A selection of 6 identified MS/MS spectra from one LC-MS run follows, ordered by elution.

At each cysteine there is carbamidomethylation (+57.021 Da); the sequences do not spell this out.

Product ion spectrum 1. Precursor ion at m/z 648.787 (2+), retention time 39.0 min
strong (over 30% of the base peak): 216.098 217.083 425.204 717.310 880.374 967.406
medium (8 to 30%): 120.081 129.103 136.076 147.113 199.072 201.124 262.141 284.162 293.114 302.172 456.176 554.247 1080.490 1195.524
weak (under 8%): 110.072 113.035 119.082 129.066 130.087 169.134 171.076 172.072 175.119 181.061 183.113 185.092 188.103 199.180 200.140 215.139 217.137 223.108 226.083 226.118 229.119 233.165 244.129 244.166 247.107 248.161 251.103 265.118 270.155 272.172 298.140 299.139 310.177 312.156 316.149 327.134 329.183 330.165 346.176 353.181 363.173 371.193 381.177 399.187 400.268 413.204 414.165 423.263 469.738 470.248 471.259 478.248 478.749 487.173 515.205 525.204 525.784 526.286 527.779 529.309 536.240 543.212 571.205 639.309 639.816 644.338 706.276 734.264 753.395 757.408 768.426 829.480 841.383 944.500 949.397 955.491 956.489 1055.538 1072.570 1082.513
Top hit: TN[Deamidated]LSYYEYDK (99%)
Mods: deamidation on N2; Explained intensity: 69%; Order not fixed by the main ion series: none
Peak annotations:
y7 967.406
b2 217.083
y6 880.374
y5 717.310
y3 425.204
a3 302.172
int. LS 201.124
y4 554.247
y8 1080.490
y2 262.141
imm Y 136.076
y1 147.113
y1-H2O 129.103
int. YE 293.114
b2-H2O 199.072
y9 1195.524
int. YYE 456.176
int. SYYE 543.212
y1-NH3 130.087
b3 330.165
int. YEYD 571.205
int. SY 251.103
int. SYY 414.165
int. N[Deamidated]L 229.119
y4-H2O 536.240
int. YY-CO 299.139
b4-H2O 399.187
int. N[Deamidated]LS-H2O 298.140
int. YY 327.134
b3-H2O 312.156
y2-H2O 244.129
int. YE-CO 265.118
int. SY-CO 223.108
int. LS-H2O 183.113
int. N[Deamidated]LS 316.149
y7-H2O 949.397

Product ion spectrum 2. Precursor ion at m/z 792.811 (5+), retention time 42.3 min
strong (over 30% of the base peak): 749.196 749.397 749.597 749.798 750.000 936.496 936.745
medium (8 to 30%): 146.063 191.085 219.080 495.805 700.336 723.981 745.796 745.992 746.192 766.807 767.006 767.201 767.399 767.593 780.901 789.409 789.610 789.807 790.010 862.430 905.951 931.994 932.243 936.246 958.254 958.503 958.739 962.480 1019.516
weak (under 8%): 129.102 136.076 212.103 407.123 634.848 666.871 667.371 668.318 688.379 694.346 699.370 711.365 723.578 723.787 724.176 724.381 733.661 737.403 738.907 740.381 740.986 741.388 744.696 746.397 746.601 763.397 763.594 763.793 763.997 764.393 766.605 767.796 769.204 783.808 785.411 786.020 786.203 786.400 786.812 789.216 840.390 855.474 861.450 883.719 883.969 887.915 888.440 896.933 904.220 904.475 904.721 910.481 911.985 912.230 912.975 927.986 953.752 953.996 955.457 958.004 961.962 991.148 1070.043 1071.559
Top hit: MSPNNYKERLFVLTKTNLSYYEYDKMKRGSRK (90%)
Mods: none; Explained intensity: 51%; Order not fixed by the main ion series: P3-V12, L13-K15, Y23-D24, K25-K32
Peak annotations:
y30⁵⁺+2i 749.597
y30⁵⁺+i 749.397
y30⁵⁺+3i 749.798
y30⁵⁺ 749.196
precursor-NH3⁵⁺+i 789.610
y31⁵⁺+2i 767.006
y14²⁺ 905.951
precursor-NH3⁵⁺ 789.409
precursor-NH3⁵⁺+2i 789.807
y8²⁺ 495.805
a2 191.085
y31⁵⁺+3i 767.201
y31⁵⁺+i 766.807
precursor-NH3⁵⁺+3i 790.010
y13²⁺ 862.430
b2 219.080
y12²⁺ 780.901
y15²⁺ 962.480
y16²⁺ 1019.516
precursor-H2O⁵⁺ 789.216
y31⁵⁺ 766.605
y14-H2O²⁺ 896.933
y17²⁺ 1070.043
b19³⁺ 746.397
y1-H2O 129.102
imm Y 136.076
y10²⁺ 634.848
y11²⁺ 699.370
b12²⁺ 740.381

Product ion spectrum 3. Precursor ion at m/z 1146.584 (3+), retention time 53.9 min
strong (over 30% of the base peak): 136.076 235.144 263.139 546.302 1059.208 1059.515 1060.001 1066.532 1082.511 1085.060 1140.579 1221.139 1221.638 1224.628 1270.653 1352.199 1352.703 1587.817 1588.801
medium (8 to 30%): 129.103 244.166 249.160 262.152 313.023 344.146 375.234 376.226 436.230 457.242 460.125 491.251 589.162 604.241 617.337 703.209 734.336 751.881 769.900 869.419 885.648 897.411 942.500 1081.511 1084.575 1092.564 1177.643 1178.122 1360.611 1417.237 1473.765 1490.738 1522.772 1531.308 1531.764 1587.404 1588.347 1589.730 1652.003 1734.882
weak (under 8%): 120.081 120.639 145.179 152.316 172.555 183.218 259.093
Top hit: YVLDDQYVSSVGTKFPVKWSAPEVFHYFK as its M+1 isotope (90%)
Mods: none; Explained intensity: 52%; Order not fixed by the main ion series: Y1-V2, D5-Q6, S10-V11, G12-F15, P16-V17, K18-W19, S20-A21, P22-H26, Y27-K29
Peak annotations:
a2 235.144
y21²⁺+i 1221.638
b2 263.139
imm Y 136.076
y8 1066.532
y23²⁺+i 1352.703
y21²⁺ 1221.139
y27²⁺ 1587.817
y10 1224.628
precursor-NH3³⁺ 1140.579
y22²⁺ 1270.653
y23²⁺ 1352.199
y18²⁺ 1084.575
y3 457.242
y1-H2O 129.103
y25²⁺ 1473.765
b7 897.411
y20²⁺ 1177.643
b26²⁺ 1490.738
y26-NH3²⁺ 1522.772
b3 376.226
y12²⁺ 769.900
y14 1734.882
b6 734.336
b4 491.251
int. LDD 344.146
imm F 120.081

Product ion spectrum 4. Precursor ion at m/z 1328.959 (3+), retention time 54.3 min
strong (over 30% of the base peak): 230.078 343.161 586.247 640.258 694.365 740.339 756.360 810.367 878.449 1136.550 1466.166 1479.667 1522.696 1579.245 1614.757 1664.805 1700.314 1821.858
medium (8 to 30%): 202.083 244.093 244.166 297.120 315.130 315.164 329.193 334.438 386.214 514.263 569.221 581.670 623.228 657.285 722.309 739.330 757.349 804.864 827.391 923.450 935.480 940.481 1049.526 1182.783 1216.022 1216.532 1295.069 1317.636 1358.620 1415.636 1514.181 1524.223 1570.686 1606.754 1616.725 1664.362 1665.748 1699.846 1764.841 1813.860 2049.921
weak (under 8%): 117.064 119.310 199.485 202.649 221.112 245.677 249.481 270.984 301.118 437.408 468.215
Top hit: NDINEAVALLTNERPGLDYGGYEPMDSGGGPSPGPGGGPR as its M+1 isotope (90%)
Mods: none; Explained intensity: 71%; Order not fixed by the main ion series: N1-D2, N4-E5, E13-R14, P15-Y22, P24-D26, P31-S32, P33-G36, G38-R40
Peak annotations:
y8 694.365
y33²⁺ 1614.757
y14 1136.550
y17²⁺ 740.339
b2 230.078
y17 1479.667
y31²⁺ 1522.696
b3 343.161
y30²⁺ 1466.166
b8-NH3 810.367
y10 878.449
y32²⁺ 1579.245
b6-NH3 640.258
b5 586.247
b7 756.360
y29²⁺ 1415.636
b7-NH3 739.330
int. NE 244.093
int. NEA 315.130
y26²⁺+i 1216.532
b8 827.391
b9 940.481
b6 657.285
y11 935.480
y13 1049.526
y26²⁺ 1216.022
b5-NH3 569.221
y28²⁺ 1358.620
a2 202.083
b9-NH3 923.450
y4 386.214
a3 315.164
y18²⁺ 804.864
y31-NH3²⁺ 1514.181
int. NEA-H2O 297.120
y3 329.193

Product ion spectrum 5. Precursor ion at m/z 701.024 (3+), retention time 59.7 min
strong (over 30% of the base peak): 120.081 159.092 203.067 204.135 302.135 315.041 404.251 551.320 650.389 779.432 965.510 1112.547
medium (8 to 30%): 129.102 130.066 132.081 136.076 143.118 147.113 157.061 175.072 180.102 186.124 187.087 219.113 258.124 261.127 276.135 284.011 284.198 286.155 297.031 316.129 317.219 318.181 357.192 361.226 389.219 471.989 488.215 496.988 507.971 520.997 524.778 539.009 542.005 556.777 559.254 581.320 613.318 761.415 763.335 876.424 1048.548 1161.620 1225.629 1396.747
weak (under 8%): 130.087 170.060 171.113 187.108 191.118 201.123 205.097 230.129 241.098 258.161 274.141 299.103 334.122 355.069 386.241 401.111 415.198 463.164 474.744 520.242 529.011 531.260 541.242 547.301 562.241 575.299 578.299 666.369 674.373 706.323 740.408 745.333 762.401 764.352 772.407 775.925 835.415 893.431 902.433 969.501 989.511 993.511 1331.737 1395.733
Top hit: SDVWAFGILM[Oxidation]WEVFSLGK (99%)
Mods: oxidation on M10; Explained intensity: 73%; Order not fixed by the main ion series: S1-D2
Peak annotations:
imm W 159.092
y8 965.510
y6 650.389
y5 551.320
y7 779.432
y2 204.135
y4 404.251
b2 203.067
imm F 120.081
b3 302.135
y9 1112.547
y3 317.219
b5 559.254
y9-CH4SO 1048.548
y10 1225.629
int. LM[Oxidation] 261.127
int. WA 258.124
int. AFG 276.135
int. VW 286.155
b4 488.215
y1-H2O 129.102
a2 175.072
int. FGI 318.181
y1 147.113
b7 763.335
int. GIL 284.198
int. AF 219.113
y9²⁺ 556.777
b8 876.424
int. GI-CO 143.118
y9-CH4SO²⁺ 524.778
int. AFGI 389.219
int. WE 316.129
y10-CH4SO²⁺ 581.320
y2-H2O 186.124
int. VWA 357.192
y10²⁺ 613.318
y7-H2O 761.415
y12+i 1396.747
int. AF-CO 191.118
y12 1395.733
b9 989.511
int. WA-CO 230.129
b6 706.323
b5-H2O 541.242
int. VW-CO 258.161
int. M[Oxidation]W 334.122
a5 531.260
int. FG 205.097
y7-NH3 762.401
a3 274.141
y12-CH4SO 1331.737
int. M[Oxidation]WE 463.164
b7-H2O 745.333
int. SL 201.123
y1-NH3 130.087
y2-NH3 187.108
y4-H2O 386.241
int. WEV 415.198
y8-NH3²⁺ 474.744
int. GI 171.113

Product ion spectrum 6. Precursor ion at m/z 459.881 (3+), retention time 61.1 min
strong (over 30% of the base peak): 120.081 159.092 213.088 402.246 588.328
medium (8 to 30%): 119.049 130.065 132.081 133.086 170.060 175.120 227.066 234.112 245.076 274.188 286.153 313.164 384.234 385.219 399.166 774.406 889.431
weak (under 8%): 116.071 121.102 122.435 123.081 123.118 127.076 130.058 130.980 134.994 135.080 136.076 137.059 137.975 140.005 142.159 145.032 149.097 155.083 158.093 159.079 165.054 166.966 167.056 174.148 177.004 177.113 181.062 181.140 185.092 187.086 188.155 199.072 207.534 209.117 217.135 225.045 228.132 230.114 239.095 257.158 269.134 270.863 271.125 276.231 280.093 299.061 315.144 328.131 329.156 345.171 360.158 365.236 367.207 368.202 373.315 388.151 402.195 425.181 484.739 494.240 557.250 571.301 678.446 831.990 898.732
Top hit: EDFPDWWQVR (99%)
Mods: none; Explained intensity: 67%; Order not fixed by the main ion series: E1-D2, F3-P4
Peak annotations:
imm W 159.092
y3 402.246
imm F 120.081
y4 588.328
int. PD 213.088
y2 274.188
y1 175.120
b2 245.076
y5 774.406
y6 889.431
y3-NH3 385.219
int. PDW 399.166
y3-H2O 384.234
b2-H2O 227.066
y4-NH3²⁺ 286.153
int. DFP 360.158
y4-NH3 571.301
y1-NH3 158.093
int. PD-CO 185.092
y2-NH3 257.158
y7-H2O²⁺ 484.739
int. WQ 315.144

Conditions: In terms of species, the sample is from Homo sapiens. Cleavage enzyme: trypsin. How were the ions fragmented? By HCD.